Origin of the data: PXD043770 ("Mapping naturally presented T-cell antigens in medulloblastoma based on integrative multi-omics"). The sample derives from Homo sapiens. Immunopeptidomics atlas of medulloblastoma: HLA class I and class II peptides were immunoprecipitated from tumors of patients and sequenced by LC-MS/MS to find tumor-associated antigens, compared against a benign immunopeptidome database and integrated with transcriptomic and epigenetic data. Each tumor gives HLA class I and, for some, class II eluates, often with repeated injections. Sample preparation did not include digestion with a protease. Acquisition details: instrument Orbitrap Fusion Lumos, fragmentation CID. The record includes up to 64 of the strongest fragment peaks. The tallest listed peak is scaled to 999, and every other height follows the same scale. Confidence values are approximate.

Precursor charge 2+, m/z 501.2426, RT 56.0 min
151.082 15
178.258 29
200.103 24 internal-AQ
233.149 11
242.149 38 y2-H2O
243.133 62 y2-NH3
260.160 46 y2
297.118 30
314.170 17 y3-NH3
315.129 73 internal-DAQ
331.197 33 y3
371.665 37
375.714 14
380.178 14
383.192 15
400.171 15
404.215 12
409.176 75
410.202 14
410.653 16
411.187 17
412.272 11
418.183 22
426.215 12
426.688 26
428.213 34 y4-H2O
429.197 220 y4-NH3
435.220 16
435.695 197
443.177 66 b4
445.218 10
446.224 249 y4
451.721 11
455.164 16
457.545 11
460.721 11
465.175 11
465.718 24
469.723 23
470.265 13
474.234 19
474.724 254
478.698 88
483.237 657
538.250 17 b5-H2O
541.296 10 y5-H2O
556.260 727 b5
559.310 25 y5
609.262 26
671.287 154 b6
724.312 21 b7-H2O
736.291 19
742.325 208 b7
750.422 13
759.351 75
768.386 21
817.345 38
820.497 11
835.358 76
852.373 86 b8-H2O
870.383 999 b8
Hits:
#1 SPEEIDAQL (98%)
Calculated mass: 1000.4713 Da; Bond coverage: 5 of 8; Precursor neutral mass: 1000.471 Da